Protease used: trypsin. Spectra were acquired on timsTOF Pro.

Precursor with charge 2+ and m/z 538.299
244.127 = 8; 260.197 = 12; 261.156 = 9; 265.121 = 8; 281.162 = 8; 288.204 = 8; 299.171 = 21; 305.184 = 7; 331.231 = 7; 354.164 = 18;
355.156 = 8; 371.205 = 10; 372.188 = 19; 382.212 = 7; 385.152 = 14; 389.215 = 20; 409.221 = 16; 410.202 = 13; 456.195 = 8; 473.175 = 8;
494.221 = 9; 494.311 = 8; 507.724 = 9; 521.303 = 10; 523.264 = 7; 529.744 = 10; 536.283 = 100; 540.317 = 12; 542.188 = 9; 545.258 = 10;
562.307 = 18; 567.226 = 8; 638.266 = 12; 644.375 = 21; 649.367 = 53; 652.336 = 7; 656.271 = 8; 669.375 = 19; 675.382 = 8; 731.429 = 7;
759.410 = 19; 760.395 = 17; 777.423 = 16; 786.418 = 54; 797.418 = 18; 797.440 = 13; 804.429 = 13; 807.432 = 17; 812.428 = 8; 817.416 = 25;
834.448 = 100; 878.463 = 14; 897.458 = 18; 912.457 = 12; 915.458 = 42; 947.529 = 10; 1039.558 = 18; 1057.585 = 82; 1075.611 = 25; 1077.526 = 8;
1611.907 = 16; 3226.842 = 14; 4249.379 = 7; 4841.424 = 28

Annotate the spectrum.
261.156: y_2+; 389.215: y_3+; 536.283: y_4+; 649.367: y_5+; 777.423: y_6+; 834.448: y_7+; 947.529: y_8+; 299.171: b_3+; 540.317: b_5+; 244.127: y_2-NH3+; 371.205: y_3-H2O+; 372.188: y_3-NH3+; 760.395: y_6-NH3+; 817.416: y_7-NH3+; 281.162: b_3-H2O+; 409.221: b_4-H2O+; 410.202: b_4-NH3+; 669.375: b_6-H2O+; 912.457: b_8-NH3+

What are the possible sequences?
QIGQLFQNK
How sure: 99%